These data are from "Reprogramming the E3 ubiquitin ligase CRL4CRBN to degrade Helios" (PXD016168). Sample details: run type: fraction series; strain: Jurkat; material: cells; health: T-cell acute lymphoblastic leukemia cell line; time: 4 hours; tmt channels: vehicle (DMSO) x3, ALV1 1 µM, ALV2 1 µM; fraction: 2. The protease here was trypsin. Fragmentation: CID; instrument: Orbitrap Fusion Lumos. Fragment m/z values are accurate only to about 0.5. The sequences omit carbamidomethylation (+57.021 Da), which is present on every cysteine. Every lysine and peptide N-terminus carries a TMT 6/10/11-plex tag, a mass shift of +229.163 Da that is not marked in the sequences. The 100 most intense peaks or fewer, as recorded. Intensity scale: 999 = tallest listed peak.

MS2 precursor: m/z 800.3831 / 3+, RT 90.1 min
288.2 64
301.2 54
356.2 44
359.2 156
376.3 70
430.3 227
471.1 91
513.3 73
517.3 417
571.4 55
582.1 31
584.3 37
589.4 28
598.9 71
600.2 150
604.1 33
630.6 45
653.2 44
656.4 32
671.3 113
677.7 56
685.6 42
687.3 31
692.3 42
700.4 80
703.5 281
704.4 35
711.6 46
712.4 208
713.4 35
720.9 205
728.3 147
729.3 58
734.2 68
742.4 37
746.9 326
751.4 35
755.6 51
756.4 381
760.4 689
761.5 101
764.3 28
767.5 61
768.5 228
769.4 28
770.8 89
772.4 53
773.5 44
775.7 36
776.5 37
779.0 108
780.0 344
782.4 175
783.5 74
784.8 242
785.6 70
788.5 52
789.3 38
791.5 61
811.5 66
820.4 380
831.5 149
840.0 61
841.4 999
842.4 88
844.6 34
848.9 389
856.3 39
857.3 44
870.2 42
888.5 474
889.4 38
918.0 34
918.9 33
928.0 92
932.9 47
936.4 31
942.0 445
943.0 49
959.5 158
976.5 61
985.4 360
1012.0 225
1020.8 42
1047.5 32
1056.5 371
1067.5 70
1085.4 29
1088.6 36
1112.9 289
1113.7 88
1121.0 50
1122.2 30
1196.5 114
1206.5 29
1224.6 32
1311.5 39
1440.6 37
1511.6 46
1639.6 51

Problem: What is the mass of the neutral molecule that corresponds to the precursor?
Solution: 2398.127 Da, calculated as (m/z − 1.00728) × 3.

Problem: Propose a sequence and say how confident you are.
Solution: APDAQEPEEDEAGAGWSAALR (very high)

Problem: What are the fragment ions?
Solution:
y2: 288.2
b1: 301.2
y3: 359.2
y4: 430.3
b3: 513.3
y5: 517.3
b4: 584.3
b10^2: 656.4
y6: 703.5
y6+i: 704.4
b5: 712.4
b5+i: 713.4
b11^2: 720.9
y7-H2O: 742.4
b12^2: 756.4
y7: 760.4
y7+i: 761.5
y15-H2O^2: 770.8
y15^2: 780.0
b13^2: 784.8
b14^2: 820.4
y8: 831.5
b6: 841.4
b6+i: 842.4
y16^2: 844.6
b15^2: 848.9
y9: 888.5
y9+i: 889.4
b16^2: 942.0
y10: 959.5
b17-H2O^2: 976.5
b17^2: 985.4
b18-H2O^2: 1012.0
b19^2: 1056.5
b8: 1067.5
y11: 1088.6
b20^2: 1112.9
b9: 1196.5
b10: 1311.5
b11: 1440.6
b14: 1639.6